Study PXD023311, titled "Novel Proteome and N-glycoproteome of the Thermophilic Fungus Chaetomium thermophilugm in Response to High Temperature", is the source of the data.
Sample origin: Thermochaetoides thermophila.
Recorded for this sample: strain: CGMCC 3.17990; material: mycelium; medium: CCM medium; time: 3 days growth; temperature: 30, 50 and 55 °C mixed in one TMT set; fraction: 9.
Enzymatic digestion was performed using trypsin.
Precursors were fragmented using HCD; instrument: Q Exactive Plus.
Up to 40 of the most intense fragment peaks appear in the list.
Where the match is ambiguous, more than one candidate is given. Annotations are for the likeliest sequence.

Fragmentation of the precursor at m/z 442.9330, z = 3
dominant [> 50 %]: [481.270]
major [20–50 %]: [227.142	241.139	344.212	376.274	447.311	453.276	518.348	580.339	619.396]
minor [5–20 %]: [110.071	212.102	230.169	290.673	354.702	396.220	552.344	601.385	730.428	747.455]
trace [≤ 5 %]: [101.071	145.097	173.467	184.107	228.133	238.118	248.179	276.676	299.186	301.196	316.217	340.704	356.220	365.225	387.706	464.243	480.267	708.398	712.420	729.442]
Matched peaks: y1 376.274; y2 447.311; y3 518.348; y4 619.396; y5 747.455; b1 344.212; b2 481.270; b2++ 241.139; b3 580.339; b3++ 290.673; b4 708.398; b4++ 354.702; y4-H2O 601.385; y4-H2O++ 301.196; y5-H2O 729.442; y5-NH3 730.428; y5-H2O++ 365.225; b2-NH3 464.243; b5-H2O++ 396.220; a1 316.217; a2 453.276; a3 552.344; internal VQ 228.133; imm(Q) 101.071; imm(H) 110.071; tag ion 230.169
Match: [TMT6plex]-NHVQTAAK[TMT6plex] - firm, 99%
Mods: a TMT 6/10/11-plex tag on the N-terminus and a TMT 6/10/11-plex tag on K8 | Formula: C52[13C]8H101N15[15N]2O16 | Monoisotopic mass: 1325.7821 Da | Error: -3.7 ppm | Matched intensity: 88% | Cleavages seen: 7 of 7 | Measured neutral mass: 1325.777 Da | Stretches of unproven order: none